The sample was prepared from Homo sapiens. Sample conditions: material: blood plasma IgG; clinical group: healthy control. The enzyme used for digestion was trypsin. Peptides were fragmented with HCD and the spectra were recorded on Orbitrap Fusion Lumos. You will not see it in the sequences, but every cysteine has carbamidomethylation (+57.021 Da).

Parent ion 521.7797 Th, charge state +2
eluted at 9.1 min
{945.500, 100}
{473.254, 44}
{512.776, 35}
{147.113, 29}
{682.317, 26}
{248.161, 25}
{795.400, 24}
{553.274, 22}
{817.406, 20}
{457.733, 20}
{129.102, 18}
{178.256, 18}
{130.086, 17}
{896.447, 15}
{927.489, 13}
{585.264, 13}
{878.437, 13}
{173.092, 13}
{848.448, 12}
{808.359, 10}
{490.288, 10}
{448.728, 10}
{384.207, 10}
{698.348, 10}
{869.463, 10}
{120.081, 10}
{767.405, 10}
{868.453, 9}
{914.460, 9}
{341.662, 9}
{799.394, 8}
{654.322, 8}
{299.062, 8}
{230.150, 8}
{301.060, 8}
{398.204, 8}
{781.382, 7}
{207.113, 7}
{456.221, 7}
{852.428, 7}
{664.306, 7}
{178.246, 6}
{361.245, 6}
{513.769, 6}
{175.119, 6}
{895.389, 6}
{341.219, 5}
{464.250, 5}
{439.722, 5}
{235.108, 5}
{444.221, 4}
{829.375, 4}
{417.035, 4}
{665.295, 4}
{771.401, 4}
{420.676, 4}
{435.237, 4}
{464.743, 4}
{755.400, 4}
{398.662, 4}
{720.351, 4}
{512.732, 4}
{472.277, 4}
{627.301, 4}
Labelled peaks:
y1: 147.113
y2: 248.161
y3: 361.245
y4: 490.288
y7: 848.448
y8: 945.500
y8 2+: 473.254
b5: 553.274
b6: 682.317
b6 2+: 341.662
b7: 795.400
b7 2+: 398.204
b8: 896.447
b8 2+: 448.728
y1-H2O: 129.102
y1-NH3: 130.086
y2-H2O: 230.150
y4-H2O: 472.277
y8-H2O: 927.489
y8-H2O 2+: 464.250
y8-NH3 2+: 464.743
b6-H2O: 664.306
b6-NH3: 665.295
b8-H2O: 878.437
b8-H2O 2+: 439.722
a6: 654.322
a7: 767.405
a8: 868.453
precursor-H2O 2+: 512.776
int(PSRD): 456.221
int(PSRDE): 585.264
int(PSRDEL): 698.348
a8 13C: 869.463
Suggested sequence: PPSRDELTK
Est. probability: 99%
Mods: none
Monoisotopic mass: 1041.5455 Da
Specificity: one end was not made by the enzyme